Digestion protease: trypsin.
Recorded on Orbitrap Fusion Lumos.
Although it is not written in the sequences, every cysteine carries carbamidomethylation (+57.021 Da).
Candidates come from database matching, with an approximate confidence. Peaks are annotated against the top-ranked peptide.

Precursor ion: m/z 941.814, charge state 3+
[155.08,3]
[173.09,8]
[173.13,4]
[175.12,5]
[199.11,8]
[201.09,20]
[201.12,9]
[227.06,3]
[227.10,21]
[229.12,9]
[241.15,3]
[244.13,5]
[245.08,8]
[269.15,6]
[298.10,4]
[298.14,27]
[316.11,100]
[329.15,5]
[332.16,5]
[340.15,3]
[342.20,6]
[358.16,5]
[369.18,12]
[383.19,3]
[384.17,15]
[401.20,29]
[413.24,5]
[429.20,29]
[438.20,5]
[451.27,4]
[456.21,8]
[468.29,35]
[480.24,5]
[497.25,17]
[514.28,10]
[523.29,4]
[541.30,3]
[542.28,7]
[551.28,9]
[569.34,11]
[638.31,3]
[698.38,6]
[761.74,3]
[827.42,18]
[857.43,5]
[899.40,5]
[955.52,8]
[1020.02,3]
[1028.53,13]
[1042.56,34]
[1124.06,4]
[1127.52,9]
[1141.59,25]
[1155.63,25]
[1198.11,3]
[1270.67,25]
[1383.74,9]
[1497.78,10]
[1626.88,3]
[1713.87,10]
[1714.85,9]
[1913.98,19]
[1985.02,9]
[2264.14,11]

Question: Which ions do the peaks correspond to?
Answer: 175.12 y1+; 468.29 y4+; 569.34 y5+; 698.38 y6+; 827.42 y7+; 955.52 y8+; 1042.56 y9+; 1155.63 y10+; 1270.67 y11+; 1383.74 y12+; 1497.78 y13+; 1713.87 y15+; 857.43 y15++; 1913.98 y17+; 1985.02 y18+; 1028.53 y19++; 1141.59 y21++; 1198.11 y22++; 201.09 b2+; 316.11 b3+; 429.20 b4+; 542.28 b5+; 451.27 y4-NH3+; 1020.02 y19-NH3++; 2264.14 y21-H2O+; 298.10 b3-H2O+; 173.09 a2+; 401.20 a4+; 173.13 internal SL-CO; 199.11 internal TP; 201.12 internal SL; 227.06 internal ED-H2O; 227.10 internal PE; 229.12 internal DL; 245.08 internal ED; 298.14 internal PEA; 340.15 internal EDL-H2O; 342.20 internal DLL; 358.16 internal EDL; 369.18 internal PEAA; 456.21 internal PEAAS

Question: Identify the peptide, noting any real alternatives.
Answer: AEDLLPEAASLSENLDISKEETPPVR (confident, 99%)

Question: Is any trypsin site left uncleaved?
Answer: The sequence shows 1: after K19.

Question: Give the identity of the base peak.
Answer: The peak at m/z 316.11 is the ion b3+, which here means the first 3 residues (AED), charge 1+.

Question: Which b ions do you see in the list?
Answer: b2, b3, b4 and b5.